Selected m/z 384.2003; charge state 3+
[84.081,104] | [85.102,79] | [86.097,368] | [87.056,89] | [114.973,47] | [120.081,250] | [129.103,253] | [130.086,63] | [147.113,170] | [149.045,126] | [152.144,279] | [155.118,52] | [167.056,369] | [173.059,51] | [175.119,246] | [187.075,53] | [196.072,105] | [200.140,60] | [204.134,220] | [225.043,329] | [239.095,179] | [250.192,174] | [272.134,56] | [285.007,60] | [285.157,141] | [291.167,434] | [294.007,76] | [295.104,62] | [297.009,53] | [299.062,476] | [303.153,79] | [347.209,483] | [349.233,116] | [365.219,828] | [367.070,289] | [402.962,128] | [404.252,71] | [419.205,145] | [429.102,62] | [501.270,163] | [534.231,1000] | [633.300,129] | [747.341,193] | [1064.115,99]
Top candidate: DRFDVNISGK - firm, 99%
Chemical formula: C49H79N15O17 | Mass error: +1.1 ppm | Explained intensity: 42% | Backbone bonds with an ion: 8 of 9 | Precursor neutral mass: 1149.579 Da | Order not shown by the fragments: D1-R2
Fragment assignments: {"imm. K-NH3": 84.081, "imm. L/I": 86.097, "imm. N": 87.056, "imm. F": 120.081, "y1-H2O": 129.103, "y1-NH3": 130.086, "y1": 147.113, "y2": 204.134, "b2": 272.134, "y3": 291.167, "y4": 404.252, "b3": 419.205, "y5-NH3": 501.270, "b4": 534.231, "b5": 633.300, "b6": 747.341}

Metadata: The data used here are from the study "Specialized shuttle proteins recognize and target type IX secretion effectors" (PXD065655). The sample was sourced from Flavobacterium johnsoniae. Conditions of this sample: strain: CJ1827 (streptomycin-resistant derivative of ATCC 17061); material: cell lysate; medium: Casitone Yeast Extract (CYE); extract: anti-GFP co-immunoprecipitation after DSSO cross-linking. Protease used: trypsin. MS used: Q Exactive Plus. These are deconvoluted peaks, so an ion of higher charge, the precursor included, can appear at its 1+ m/z.